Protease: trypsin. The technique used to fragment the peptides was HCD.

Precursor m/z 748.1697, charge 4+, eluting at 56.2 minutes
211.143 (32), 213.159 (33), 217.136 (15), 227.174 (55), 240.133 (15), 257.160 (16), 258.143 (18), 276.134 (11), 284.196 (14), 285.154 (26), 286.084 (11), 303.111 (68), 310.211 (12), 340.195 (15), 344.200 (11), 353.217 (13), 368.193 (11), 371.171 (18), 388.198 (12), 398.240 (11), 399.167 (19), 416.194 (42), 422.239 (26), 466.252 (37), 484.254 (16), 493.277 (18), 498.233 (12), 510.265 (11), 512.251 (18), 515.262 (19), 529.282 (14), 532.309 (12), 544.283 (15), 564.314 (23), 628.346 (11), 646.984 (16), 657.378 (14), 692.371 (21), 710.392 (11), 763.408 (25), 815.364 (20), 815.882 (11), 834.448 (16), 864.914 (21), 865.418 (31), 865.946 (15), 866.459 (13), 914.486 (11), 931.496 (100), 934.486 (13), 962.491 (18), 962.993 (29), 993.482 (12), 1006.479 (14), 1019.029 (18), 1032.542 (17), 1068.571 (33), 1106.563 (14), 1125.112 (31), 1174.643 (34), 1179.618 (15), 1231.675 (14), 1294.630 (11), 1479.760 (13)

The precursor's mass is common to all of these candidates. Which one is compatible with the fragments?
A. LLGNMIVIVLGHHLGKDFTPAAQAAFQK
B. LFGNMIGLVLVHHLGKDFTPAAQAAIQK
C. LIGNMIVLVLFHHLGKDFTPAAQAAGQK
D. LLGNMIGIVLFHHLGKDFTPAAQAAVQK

A, which is LLGNMIVIVLGHHLGKDFTPAAQAAFQK. The counts of b and y ions that match are 21 for A, 0 for B, 9 for C and 5 for D.

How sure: 99%
Matched peaks: y3 422.239 | y4 493.277 | y5 564.314 | y6 692.371 | y7 763.408 | y8 834.448 | y9 931.496 | y9²⁺ 466.252 | y10 1032.542 | y11 1179.618 | y12 1294.630 | y14 1479.760 | y18²⁺ 962.491 | y19²⁺ 1019.029 | y20²⁺ 1068.571 | y21²⁺ 1125.112 | y22²⁺ 1174.643 | b2 227.174 | b3 284.196 | b4 398.240 | b5 529.282 | y2-H2O 257.160 | y2-NH3 258.143 | b5-NH3 512.251 | int IV 213.159 | int PAA 240.133 | int FQ 276.134 | int LGN 285.154 | int GNM 303.111 | int MIV 344.200 | int PAAQ 368.193 | int LGNM 416.194 | int PAAQAA 510.265 | y18²⁺ isotope 962.993